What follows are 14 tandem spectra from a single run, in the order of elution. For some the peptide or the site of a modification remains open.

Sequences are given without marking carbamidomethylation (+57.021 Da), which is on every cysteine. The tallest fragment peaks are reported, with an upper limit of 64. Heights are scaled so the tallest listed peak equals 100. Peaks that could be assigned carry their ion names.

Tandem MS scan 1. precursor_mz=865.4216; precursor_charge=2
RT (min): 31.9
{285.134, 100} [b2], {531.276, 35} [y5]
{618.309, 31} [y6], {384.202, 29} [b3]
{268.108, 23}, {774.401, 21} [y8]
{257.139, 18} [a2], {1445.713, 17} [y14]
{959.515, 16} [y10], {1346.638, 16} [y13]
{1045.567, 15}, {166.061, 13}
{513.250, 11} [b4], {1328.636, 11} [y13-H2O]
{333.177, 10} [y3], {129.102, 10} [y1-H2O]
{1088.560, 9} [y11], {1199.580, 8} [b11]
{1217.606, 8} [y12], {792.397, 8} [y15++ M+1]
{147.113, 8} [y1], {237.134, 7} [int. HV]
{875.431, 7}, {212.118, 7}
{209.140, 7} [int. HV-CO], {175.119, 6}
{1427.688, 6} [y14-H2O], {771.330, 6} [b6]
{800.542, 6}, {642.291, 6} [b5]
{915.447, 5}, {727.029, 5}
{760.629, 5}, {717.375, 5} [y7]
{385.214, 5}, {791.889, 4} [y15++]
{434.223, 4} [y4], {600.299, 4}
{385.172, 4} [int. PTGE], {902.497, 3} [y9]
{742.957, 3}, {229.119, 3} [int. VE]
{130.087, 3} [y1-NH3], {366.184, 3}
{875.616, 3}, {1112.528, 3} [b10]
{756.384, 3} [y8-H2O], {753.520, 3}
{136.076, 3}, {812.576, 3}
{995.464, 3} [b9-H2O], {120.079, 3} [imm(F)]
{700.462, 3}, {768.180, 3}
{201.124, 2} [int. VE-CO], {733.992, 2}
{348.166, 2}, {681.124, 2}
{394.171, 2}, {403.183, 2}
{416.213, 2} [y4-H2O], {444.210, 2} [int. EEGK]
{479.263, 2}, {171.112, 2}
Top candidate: FHVEEEGKGVSPTGEK (99%)
PTMs: none
Theoretical neutral mass: 1728.8319 Da
Mass error: -1.9 ppm
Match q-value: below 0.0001

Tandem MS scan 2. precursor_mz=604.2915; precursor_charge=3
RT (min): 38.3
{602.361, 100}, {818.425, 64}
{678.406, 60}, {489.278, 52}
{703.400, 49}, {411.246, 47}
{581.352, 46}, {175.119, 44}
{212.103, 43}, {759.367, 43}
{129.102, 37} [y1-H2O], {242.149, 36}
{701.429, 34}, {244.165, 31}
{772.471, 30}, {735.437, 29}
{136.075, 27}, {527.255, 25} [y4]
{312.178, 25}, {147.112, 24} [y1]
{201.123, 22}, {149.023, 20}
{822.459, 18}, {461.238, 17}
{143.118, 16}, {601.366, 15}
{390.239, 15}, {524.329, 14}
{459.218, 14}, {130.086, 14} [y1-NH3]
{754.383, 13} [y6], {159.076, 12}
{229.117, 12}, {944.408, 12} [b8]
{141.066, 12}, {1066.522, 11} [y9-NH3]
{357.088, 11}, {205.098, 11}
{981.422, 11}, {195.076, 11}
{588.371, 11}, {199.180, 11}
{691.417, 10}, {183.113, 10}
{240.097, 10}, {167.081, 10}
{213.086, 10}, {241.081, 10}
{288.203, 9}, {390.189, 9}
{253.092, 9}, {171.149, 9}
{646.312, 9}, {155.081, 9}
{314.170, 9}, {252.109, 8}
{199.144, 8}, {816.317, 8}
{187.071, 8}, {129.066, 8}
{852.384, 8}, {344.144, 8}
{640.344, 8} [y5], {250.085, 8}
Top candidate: KHDAFETDLNIHNEK (90%)
PTMs: none
Theoretical neutral mass: 1809.8646 Da
Mass error: -6.6 ppm
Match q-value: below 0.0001
Protein: Spectrin alpha chain (A0A5K4F8H0)

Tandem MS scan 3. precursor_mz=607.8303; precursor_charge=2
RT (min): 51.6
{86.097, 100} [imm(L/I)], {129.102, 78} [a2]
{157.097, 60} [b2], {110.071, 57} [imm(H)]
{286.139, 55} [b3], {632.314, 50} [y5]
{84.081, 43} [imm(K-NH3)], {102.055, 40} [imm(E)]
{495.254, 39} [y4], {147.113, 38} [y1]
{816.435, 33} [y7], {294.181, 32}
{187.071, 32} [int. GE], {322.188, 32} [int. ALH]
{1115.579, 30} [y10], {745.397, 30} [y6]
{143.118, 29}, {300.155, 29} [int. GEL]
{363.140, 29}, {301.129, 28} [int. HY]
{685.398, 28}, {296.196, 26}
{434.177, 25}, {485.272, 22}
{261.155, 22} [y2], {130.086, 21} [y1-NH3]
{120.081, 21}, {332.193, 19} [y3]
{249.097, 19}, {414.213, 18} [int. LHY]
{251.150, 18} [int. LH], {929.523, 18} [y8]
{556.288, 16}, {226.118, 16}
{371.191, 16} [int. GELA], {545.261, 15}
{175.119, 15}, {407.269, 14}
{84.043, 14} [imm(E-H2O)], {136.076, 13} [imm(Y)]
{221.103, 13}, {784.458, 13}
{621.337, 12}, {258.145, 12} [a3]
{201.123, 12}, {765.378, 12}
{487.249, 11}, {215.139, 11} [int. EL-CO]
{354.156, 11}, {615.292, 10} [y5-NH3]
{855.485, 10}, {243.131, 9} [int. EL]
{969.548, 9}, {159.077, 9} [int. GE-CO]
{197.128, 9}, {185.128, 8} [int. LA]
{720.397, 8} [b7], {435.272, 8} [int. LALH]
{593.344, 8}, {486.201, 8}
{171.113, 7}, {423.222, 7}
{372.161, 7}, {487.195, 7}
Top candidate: VGELALHYANK (99%)
PTMs: none
Theoretical neutral mass: 1213.6455 Da
Mass error: +0.4 ppm
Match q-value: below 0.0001
Protein: T-complex protein 1 subunit theta (G4VPS5)

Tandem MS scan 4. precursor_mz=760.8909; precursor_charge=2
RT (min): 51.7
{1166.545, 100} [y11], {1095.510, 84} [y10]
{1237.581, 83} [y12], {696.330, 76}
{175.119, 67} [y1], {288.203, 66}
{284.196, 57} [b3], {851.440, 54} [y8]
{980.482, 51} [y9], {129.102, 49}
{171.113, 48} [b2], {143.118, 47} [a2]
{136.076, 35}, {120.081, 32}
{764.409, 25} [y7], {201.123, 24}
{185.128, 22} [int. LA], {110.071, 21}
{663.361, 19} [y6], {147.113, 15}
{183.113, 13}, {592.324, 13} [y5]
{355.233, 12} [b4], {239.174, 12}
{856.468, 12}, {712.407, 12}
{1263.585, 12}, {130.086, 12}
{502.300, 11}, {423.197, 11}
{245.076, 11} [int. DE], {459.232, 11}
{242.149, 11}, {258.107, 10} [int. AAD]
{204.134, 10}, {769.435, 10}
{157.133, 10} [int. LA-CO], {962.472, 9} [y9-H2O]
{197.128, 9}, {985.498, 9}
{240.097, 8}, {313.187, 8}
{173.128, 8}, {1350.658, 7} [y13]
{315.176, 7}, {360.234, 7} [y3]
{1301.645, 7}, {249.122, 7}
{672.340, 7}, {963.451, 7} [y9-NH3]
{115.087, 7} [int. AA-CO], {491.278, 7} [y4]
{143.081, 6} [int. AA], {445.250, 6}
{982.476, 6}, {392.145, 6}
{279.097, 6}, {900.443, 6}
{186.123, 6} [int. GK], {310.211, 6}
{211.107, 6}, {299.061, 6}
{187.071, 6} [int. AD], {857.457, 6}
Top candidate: GILAADESTATMGKR (99%)
PTMs: none
Theoretical neutral mass: 1519.7664 Da
Mass error: +0.5 ppm
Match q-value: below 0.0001
Protein: Fructose-bisphosphate aldolase (P53442)

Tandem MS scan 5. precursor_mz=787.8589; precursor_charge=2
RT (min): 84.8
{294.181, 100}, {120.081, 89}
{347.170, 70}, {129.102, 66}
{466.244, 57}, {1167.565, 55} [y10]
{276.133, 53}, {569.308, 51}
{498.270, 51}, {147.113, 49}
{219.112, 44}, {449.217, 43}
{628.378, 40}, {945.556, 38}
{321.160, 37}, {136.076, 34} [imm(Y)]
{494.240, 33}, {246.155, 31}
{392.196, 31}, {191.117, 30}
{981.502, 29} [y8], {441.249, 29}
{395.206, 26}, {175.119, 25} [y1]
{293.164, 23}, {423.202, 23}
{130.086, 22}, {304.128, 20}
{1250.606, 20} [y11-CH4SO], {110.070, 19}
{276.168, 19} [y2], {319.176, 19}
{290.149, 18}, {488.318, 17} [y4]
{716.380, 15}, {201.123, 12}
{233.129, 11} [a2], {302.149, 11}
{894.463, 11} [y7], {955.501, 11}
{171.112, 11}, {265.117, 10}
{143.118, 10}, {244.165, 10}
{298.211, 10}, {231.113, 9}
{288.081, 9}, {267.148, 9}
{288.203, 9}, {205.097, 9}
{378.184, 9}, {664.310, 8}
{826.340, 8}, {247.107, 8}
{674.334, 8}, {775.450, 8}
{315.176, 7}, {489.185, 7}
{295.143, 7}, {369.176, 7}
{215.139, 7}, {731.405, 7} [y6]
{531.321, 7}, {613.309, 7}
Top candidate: YPM[Oxidation]GESYQDLVTR (90%)
PTMs: oxidation on M3
Theoretical neutral mass: 1573.7083 Da
Mass error: -3.2 ppm
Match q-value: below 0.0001
Protein: Putative 6-phosphofructo-2-kinase/fructose-2,6-bisphosph at ase (G4VSL5)

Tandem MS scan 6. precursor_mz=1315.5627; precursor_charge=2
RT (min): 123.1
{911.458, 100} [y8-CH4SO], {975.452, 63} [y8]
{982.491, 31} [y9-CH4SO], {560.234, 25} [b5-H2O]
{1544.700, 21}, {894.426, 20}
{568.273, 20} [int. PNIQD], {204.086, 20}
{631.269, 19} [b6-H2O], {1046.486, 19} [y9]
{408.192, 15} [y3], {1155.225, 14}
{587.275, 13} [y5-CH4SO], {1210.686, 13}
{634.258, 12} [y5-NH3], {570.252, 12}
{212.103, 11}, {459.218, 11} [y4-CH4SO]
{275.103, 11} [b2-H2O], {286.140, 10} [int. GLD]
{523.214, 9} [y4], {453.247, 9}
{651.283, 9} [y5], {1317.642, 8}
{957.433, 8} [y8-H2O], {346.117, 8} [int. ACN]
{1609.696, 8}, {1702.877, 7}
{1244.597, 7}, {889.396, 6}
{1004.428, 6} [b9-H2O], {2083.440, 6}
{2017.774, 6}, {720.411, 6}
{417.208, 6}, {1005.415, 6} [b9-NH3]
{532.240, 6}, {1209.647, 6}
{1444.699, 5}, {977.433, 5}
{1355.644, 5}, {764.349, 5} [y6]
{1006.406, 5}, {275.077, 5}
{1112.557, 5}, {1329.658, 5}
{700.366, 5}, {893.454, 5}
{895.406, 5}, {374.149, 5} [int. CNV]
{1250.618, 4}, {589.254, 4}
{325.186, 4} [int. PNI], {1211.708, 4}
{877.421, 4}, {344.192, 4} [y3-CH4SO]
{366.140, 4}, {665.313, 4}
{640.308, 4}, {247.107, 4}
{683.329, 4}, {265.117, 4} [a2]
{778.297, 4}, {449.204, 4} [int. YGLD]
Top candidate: EYGLDACNVGDEGGFAPNIQDNM[Oxidation]K (90%)
PTMs: oxidation on M23
Theoretical neutral mass: 2629.1061 Da
Mass error: +1.8 ppm
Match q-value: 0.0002

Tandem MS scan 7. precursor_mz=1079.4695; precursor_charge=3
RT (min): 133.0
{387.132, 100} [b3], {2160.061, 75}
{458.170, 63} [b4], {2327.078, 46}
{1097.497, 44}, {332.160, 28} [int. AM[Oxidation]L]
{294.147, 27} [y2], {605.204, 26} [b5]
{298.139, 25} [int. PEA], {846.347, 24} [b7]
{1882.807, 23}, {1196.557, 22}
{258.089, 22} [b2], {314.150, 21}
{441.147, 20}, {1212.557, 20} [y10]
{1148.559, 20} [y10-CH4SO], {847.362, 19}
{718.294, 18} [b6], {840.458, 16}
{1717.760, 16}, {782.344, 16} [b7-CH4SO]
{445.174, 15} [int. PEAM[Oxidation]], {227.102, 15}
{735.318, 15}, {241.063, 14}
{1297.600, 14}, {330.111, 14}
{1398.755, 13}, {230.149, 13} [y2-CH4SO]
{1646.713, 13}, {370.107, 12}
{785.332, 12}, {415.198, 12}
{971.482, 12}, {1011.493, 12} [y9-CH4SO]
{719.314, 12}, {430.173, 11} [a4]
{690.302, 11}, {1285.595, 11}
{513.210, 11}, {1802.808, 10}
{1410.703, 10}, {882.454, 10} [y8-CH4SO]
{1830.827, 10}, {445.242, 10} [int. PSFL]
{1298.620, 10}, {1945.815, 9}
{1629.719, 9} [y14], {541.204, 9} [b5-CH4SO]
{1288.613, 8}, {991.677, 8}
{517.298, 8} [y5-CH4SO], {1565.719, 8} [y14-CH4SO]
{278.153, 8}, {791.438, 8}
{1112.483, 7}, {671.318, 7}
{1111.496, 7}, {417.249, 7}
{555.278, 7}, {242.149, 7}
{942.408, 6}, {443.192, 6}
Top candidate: CPEAM[Oxidation]LQPSFLGMECSGIHETTYSSIM[Oxidation]K (85%); or something else (15%)
PTMs: oxidation on M5 and oxidation on M27
Theoretical neutral mass: 3235.4004 Da
Mass error: -4.2 ppm
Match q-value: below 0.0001
Protein: Actin (A0A3Q0KUT3)

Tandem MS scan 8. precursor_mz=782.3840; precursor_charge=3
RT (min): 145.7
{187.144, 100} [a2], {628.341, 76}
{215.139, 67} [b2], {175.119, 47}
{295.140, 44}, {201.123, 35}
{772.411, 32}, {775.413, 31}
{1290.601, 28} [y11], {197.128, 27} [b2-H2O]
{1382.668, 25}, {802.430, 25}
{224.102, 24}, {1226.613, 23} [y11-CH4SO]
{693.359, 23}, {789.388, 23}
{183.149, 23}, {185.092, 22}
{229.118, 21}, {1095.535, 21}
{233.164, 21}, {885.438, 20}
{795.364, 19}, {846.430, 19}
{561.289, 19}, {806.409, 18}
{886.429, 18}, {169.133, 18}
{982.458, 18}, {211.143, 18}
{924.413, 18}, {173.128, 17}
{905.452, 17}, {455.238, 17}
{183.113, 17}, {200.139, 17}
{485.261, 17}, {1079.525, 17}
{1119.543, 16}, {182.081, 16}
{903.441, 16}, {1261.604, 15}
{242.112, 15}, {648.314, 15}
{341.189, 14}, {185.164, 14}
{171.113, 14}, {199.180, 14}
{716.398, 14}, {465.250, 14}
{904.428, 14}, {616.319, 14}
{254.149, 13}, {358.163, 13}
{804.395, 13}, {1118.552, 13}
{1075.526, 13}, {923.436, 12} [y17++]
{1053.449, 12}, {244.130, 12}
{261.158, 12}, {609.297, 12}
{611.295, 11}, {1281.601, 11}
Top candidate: TIVWNGPMGVFEM[Oxidation]DKFATGTK (60%); or something else (40%)

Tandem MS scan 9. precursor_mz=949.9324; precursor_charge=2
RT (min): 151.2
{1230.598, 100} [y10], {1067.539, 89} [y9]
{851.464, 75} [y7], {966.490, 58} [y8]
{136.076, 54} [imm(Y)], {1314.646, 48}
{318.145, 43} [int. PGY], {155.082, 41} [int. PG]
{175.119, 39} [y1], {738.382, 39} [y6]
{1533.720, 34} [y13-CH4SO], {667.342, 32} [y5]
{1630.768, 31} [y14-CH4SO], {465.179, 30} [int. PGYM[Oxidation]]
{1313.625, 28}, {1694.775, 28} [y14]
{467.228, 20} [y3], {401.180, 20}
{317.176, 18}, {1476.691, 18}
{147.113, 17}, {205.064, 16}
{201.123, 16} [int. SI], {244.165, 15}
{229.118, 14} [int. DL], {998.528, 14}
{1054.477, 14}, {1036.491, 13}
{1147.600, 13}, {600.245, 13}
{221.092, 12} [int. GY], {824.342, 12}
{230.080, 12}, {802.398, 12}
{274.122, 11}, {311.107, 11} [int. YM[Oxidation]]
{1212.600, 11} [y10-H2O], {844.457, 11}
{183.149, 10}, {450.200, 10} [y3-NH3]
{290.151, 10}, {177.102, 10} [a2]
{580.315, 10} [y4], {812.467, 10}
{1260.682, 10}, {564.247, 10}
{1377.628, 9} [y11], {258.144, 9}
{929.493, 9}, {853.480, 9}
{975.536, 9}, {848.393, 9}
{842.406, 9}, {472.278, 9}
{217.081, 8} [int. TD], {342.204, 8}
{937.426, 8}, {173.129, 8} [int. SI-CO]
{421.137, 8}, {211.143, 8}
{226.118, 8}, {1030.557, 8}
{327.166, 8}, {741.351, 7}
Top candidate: GFPGYM[Oxidation]YTDLASIYER (99%)
PTMs: oxidation on M6
Theoretical neutral mass: 1897.8557 Da
Mass error: -2.8 ppm
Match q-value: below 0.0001
Protein: Vacuolar proton pump subunit B (G4LWA8)

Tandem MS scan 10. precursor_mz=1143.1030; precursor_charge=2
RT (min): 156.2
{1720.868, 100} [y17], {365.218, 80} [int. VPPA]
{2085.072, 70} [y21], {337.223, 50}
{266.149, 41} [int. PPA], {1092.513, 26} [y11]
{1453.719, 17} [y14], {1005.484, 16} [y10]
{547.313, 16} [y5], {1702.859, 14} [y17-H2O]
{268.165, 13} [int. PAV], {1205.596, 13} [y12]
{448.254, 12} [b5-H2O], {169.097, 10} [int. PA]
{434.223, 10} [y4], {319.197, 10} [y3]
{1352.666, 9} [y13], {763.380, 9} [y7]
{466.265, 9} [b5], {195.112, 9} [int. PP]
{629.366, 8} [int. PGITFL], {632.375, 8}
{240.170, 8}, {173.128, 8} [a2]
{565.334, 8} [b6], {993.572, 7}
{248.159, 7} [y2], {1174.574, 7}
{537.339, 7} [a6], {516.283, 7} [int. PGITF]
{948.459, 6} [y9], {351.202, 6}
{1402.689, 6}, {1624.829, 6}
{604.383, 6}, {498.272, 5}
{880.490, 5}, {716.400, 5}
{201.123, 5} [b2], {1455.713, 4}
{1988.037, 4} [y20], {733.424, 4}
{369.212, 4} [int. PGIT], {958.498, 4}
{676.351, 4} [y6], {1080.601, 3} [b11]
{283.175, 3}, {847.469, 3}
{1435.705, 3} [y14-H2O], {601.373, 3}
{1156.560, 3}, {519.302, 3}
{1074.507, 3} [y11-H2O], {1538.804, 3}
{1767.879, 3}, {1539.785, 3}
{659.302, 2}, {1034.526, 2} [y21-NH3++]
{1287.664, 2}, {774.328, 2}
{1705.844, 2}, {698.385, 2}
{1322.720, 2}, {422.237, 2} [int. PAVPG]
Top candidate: TVPPAVPGITFLSGGQSELDATK (98%)
PTMs: none
Theoretical neutral mass: 2284.1951 Da
Mass error: -1.6 ppm
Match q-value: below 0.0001
Protein: Fructose-bisphosphate aldolase (P53442)

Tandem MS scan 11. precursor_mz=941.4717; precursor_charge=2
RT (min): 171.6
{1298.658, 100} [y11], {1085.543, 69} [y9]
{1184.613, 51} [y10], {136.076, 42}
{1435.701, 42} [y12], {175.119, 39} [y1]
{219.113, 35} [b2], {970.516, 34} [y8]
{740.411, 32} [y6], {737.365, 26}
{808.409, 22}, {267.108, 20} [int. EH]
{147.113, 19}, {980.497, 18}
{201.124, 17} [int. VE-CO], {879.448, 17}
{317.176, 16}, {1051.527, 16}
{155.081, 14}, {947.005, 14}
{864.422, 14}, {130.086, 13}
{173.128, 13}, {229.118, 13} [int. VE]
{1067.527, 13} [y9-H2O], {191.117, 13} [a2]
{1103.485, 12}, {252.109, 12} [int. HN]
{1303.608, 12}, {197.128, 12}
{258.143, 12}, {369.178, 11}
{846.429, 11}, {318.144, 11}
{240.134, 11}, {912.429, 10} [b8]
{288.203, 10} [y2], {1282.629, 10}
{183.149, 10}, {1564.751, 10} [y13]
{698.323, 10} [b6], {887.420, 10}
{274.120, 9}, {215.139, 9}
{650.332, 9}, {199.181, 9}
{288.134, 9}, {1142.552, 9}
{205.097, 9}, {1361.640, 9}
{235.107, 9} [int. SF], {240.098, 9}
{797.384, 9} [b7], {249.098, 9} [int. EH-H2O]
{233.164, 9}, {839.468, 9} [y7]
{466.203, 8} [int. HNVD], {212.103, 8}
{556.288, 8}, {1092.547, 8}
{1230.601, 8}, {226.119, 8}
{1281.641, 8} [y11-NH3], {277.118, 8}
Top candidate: FAVEHNVDMVFASFIR (99%)
PTMs: none
Theoretical neutral mass: 1880.9243 Da
Mass error: +2.4 ppm
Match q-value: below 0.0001
Protein: Pyruvate kinase (A0A3Q0KH21)

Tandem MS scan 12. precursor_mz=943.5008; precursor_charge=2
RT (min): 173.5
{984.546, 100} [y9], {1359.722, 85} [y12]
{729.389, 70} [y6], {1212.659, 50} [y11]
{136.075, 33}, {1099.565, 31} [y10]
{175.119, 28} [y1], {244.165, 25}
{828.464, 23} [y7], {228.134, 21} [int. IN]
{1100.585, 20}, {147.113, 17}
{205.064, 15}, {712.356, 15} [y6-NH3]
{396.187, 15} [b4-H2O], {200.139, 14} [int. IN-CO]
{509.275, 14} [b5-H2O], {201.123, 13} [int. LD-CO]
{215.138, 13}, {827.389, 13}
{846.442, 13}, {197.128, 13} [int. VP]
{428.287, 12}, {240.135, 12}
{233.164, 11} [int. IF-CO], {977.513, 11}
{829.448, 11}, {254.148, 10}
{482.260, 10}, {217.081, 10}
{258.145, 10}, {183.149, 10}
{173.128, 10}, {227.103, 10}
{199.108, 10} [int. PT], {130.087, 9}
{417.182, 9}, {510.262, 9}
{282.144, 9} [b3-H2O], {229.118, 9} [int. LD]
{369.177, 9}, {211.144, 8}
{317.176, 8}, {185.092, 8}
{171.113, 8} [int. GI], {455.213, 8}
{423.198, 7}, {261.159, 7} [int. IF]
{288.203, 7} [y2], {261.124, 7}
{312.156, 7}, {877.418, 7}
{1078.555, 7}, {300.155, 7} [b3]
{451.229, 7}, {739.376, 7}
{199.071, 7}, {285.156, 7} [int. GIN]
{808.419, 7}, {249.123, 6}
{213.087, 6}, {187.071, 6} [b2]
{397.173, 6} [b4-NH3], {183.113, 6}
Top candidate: EGINIFLDGVVPTENLR (99%)
PTMs: none
Theoretical neutral mass: 1884.9945 Da
Mass error: -4.0 ppm
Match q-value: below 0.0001
Protein: ATP-binding cassette, sub-family E (Oabp),member, putative (A0A3Q0KKN9)

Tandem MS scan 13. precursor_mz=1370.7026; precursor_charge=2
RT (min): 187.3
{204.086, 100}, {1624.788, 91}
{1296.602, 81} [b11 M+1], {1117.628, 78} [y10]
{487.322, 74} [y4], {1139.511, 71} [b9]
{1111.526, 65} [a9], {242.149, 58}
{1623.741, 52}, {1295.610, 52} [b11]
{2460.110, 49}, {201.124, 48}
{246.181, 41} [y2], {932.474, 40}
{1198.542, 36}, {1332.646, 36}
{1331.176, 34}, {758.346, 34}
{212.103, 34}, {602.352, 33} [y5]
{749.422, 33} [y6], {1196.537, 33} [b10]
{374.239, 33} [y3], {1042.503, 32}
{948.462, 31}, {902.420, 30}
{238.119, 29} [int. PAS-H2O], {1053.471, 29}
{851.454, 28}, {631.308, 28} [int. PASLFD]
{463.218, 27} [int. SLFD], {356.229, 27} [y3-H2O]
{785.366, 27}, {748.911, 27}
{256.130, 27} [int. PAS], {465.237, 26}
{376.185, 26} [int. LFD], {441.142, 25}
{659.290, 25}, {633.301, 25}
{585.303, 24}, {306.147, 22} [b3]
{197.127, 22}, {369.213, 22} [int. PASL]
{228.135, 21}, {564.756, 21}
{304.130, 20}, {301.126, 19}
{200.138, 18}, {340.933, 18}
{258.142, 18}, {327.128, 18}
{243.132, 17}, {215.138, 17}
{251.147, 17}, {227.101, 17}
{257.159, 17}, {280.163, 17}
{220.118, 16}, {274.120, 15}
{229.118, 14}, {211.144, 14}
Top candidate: FASYLEQHYGVTINPASLFDIQVK (90%)
PTMs: none
Theoretical neutral mass: 2739.3908 Da
Mass error: -0.1 ppm
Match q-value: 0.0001
Protein: Alpha-1,4 glucan phosphorylase (A0A3Q0KNL7)

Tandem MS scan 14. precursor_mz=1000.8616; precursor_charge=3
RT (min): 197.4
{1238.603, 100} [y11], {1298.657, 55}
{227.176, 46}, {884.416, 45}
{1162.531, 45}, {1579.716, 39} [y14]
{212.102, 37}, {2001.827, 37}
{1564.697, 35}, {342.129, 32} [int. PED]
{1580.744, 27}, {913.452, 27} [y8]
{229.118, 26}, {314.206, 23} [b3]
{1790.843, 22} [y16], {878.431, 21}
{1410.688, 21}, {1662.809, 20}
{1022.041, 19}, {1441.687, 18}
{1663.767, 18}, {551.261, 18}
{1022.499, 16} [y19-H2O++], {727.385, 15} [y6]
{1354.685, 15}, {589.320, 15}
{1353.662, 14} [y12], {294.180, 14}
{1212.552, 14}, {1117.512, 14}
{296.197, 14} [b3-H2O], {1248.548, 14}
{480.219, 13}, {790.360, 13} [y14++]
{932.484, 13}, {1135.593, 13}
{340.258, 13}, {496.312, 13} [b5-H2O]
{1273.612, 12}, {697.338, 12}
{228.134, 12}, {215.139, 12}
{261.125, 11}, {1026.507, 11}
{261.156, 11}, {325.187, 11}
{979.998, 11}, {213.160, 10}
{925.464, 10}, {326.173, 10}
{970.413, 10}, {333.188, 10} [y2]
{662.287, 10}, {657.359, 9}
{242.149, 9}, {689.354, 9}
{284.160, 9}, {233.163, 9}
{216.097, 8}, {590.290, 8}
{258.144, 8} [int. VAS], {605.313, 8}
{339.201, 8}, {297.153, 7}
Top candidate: TVLLSIQALLSAPNPEDPLDGEVASHWK (90%)
PTMs: none
Theoretical neutral mass: 2999.5604 Da
Mass error: +0.9 ppm
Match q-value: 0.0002
Protein: E2 ubiquitin-conjugating enzyme (Q2MK73)

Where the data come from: Taxonomy: Schistosoma mansoni. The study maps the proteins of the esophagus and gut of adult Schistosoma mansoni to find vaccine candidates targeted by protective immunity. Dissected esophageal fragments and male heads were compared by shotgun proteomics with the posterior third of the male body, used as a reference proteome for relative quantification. Sample details: material: male posterior third (back end); time: adult, 45 days after mouse infection; sex: male. Digestion of the proteins employed trypsin.